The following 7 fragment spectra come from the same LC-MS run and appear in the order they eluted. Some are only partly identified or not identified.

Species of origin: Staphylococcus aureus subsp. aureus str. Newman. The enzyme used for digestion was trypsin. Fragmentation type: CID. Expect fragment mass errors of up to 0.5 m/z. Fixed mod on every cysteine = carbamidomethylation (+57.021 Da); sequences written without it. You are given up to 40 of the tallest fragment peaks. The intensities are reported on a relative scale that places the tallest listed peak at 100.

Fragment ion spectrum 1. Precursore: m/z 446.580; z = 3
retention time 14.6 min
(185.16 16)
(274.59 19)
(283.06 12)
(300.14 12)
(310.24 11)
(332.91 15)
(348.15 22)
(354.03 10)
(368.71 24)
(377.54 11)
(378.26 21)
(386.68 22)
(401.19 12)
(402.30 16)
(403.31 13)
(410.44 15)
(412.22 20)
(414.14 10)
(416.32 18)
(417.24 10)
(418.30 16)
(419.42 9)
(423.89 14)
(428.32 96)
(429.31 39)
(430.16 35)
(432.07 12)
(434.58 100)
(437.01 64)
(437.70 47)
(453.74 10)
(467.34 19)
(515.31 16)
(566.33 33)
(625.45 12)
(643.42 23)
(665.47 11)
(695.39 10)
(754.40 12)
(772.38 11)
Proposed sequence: K[Label:13C(6)15N(2)]ASATVEQTSTAK[Label:13C(6)15N(2)]
Confidence: 80%
Other possibilities: none in contention
Observed mass: 1336.718 Da
Peaks accounted for:
414.14,y4
515.31,y5
643.42,y6
772.38,y7
386.68,y7^2+
467.34,b5
695.39,b7
412.22,b8^2+
310.24,y3-NH3
348.15,b7^2+ or b4-H2O

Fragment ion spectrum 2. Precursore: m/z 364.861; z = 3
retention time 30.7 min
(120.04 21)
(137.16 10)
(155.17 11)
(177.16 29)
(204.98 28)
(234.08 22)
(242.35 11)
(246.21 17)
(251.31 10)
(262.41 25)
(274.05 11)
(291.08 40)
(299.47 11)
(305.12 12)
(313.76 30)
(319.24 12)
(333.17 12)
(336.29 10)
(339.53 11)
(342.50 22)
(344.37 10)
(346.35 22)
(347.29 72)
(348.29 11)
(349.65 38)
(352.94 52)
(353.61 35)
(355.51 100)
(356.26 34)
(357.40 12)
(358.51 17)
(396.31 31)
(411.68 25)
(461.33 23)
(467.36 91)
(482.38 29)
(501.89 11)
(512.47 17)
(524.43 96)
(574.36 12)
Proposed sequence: HLNFNPQSK[Label:13C(6)15N(2)]
Confidence: 95%
Other possibilities: none in contention
Calculated mass: 1091.5603 Da
Matched intensity: 20%
Backbone bonds with an ion: 5 of 8
Observed mass: 1091.561 Da
Residues whose order the peaks leave open: H1-L2, N3-F4, P6-Q7
Peaks accounted for:
155.17,y1
242.35,y2
467.36,y4
291.08,y5^2+
251.31,b2
313.76,b5^2+
137.16,y1-H2O
120.04,imm. F

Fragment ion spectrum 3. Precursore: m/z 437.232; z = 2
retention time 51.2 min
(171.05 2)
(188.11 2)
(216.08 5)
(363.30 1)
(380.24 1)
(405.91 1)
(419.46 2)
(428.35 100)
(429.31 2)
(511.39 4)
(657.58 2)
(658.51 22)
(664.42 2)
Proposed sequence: NTFDIAGK[Label:13C(6)15N(2)]
Confidence: 75%
Other possibilities: none in contention
Observed mass: 872.449 Da
Peaks accounted for:
511.39,y5
658.51,y6
216.08,b2
363.30,b3
188.11,a2
428.35,prec-H2O^2+

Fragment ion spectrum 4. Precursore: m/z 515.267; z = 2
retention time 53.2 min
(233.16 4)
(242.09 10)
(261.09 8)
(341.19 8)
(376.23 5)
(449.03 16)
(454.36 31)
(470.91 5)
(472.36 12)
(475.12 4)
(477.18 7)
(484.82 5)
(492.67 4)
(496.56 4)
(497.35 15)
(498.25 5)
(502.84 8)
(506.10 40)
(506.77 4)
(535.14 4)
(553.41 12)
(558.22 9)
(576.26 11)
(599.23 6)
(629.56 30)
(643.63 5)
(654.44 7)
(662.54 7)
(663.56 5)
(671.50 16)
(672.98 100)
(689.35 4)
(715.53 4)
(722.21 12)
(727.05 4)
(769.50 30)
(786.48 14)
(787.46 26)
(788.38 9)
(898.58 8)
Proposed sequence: MEDTVIVGR[Label:13C(6)15N(4)]
Confidence: 99%
Other possibilities: none in contention
Calculated mass: 1028.5200 Da
Matched intensity: 37%
Backbone bonds with an ion: 7 of 8
Observed mass: 1028.519 Da
Residues whose order the peaks leave open: G8-R9
Peaks accounted for:
242.09,y2
341.19,y3
454.36,y4
553.41,y5
654.44,y6
769.50,y7
898.58,y8
261.09,b2
376.23,b3
477.18,b4
576.26,b5
689.35,b6
558.22,b5-H2O
233.16,a2
506.10,prec-H2O^2+

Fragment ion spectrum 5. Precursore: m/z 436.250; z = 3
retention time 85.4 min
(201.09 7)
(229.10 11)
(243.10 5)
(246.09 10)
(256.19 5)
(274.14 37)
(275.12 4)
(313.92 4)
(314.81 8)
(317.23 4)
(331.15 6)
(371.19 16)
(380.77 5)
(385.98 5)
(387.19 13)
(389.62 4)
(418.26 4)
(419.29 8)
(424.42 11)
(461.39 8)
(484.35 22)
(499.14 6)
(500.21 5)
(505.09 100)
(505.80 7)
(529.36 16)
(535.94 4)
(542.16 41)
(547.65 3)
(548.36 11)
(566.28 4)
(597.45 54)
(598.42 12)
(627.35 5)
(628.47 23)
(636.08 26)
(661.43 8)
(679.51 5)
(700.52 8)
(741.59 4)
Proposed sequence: EK[Label:13C(6)15N(2)]NDALVNLFK[Label:13C(6)15N(2)]
Confidence: 30%
Other possibilities: none in contention
Observed mass: 1305.728 Da
Peaks accounted for:
529.36,y4
628.47,y5
314.81,y5^2+
741.59,y6
371.19,y6^2+
566.28,b5
679.51,b6
389.62,b7^2+
661.43,b6-H2O

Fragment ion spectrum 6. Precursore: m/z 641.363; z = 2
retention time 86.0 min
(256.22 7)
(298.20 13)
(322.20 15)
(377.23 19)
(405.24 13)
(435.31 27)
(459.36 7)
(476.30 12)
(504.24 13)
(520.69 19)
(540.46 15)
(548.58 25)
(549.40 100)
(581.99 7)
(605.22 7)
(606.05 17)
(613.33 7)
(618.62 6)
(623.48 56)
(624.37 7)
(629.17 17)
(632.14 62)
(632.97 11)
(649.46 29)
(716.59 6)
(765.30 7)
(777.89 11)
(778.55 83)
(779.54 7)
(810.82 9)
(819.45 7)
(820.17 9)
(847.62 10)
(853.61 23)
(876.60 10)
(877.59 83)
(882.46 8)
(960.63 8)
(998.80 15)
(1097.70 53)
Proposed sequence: ALGYVETLLHR[Label:13C(6)15N(4)]
Confidence: 99%
Other possibilities: none in contention
Calculated mass: 1280.7116 Da
Matched intensity: 66%
Backbone bonds with an ion: 7 of 10
Observed mass: 1280.711 Da
Residues whose order the peaks leave open: G3-Y4, T7-L8, H10-R11
Peaks accounted for:
322.20,y2
435.31,y3
649.46,y5
778.55,y6
877.59,y7
1097.70,y9
606.05,y10^2+
405.24,b4
504.24,b5
847.62,b8
960.63,b9
716.59,b7-H2O
377.23,a4
819.45,a8
540.46,y9-H2O^2+ or b10-H2O^2+
549.40,y9^2+ or b10^2+
632.14,prec-H2O^2+
779.54,y6 13C

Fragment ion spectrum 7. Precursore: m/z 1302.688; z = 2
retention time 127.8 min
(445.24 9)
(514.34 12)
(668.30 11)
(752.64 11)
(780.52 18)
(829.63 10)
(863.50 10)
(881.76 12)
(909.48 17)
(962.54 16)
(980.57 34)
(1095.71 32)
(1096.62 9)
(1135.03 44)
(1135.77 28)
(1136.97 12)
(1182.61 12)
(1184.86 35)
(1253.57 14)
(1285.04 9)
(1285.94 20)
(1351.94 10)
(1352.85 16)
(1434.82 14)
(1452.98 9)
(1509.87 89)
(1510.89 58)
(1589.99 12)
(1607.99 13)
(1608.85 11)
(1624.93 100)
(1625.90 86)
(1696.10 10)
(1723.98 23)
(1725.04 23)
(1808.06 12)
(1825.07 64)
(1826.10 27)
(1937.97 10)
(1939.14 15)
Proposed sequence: VHVPYAITVN[Deamidated]GTSQNILSSLTFNK
Confidence: 90%
Other possibilities: none in contention
Calculated mass: 2603.3595 Da
Matched intensity: 81%
Backbone bonds with an ion: 10 of 23
Observed mass: 2603.361 Da
Residues whose order the peaks leave open: V1-H2, P4-A6, S13-I16, L17-K24
Peaks accounted for:
909.48,y8
1351.94,y12
1452.98,y13
1509.87,y14
1624.93,y15
1723.98,y16
1825.07,y17
1937.97,y18
1135.03,y21^2+
1184.86,y22^2+
780.52,b7
881.76,b8
980.57,b9
1095.71,b10
1696.10,b16
1434.82,y13-H2O
1808.06,y17-NH3
863.50,b8-H2O
962.54,b9-H2O
752.64,a7
1253.57,y23^2+ or b12
1096.62,b10 13C
1510.89,y14 13C
1625.90,y15 13C
1725.04,y16 13C
1826.10,y17 13C